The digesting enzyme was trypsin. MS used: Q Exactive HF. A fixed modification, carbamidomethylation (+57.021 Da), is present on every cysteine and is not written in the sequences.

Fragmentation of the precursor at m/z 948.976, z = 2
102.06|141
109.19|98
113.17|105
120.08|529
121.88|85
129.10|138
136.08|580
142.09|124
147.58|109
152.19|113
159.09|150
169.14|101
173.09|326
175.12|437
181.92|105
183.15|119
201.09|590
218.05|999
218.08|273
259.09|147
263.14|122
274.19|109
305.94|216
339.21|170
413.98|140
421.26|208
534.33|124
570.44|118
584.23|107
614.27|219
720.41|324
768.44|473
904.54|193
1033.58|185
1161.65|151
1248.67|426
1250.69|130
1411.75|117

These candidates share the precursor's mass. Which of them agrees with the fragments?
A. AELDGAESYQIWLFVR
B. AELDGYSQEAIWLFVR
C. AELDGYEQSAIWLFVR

AELDGYSQEAIWLFVR, choice B. Compare the matched b and y ions: 7 for A, 11 for B and 9 for C.

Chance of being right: 99%
Fragment ions:
y(1)	175.12
y(2)	274.19
y(3)	421.26
y(4)	534.33
y(5)	720.41
y(7)	904.54
y(8)	1033.58
y(9)	1161.65
y(10)	1248.67
y(11)	1411.75
b(2)	201.09
a(2)	173.09
E immonium	102.06
F immonium	120.08
Y immonium	136.08
W immonium	159.09